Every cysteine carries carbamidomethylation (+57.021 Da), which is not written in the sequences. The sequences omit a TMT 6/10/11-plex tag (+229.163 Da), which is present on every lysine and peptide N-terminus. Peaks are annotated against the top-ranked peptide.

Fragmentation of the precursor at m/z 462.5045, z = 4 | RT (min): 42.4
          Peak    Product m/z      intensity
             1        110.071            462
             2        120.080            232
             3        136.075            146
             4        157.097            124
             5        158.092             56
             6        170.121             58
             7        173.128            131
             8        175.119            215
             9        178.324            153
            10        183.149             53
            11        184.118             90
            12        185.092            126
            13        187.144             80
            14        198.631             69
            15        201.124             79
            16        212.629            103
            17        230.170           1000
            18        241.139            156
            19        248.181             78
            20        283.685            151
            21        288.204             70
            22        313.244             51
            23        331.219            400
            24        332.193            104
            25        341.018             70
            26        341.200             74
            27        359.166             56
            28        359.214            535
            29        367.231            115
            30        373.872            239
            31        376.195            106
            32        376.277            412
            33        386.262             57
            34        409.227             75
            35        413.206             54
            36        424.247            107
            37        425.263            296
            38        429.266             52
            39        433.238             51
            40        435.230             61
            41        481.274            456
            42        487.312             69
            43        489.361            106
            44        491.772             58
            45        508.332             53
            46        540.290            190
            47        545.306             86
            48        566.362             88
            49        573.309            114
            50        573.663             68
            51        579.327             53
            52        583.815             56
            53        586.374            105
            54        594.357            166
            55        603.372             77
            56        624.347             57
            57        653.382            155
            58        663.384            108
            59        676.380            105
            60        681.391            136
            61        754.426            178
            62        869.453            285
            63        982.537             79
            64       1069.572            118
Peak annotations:
mz,ion
175.119,y1
288.204,y2
425.263,y3
540.290,y4
653.382,y5
754.426,y6
869.453,y7
435.230,y7++
982.537,y8
491.772,y8++
1069.572,y9
583.815,y10++
367.231,b1
184.118,b1++
424.247,b2
212.629,b2++
481.274,b3
241.139,b3++
594.357,b4
681.391,b5
341.200,b5++
433.238,b7++
158.092,y1-NH3
663.384,b5-H2O
332.193,b5-H2O++
566.362,a4
157.097,int(SP-CO)
173.128,int(LS-CO)
185.092,int(SP)
201.124,int(LS)
413.206,int(PSID)
110.071,Imm-H
230.170,whole tag
Putative peptide: HGGLSPSIDTLDHIR [99%]
Mods: only the fixed ones | Theoretical neutral mass: 1845.9900 Da | Precursor mass error: -0.6 ppm | Explained intensity: 58% | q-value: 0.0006 | Peptide ends: one end was not made by the enzyme | Residues whose order the peaks leave open: none

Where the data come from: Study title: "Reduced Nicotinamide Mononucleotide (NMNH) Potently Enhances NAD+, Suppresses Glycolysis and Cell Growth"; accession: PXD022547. Sample from Homo sapiens. Conditions of this sample: material: cultured cells. Proteolysis: trypsin. Spectra were recorded on Orbitrap Fusion Lumos using HCD fragmentation.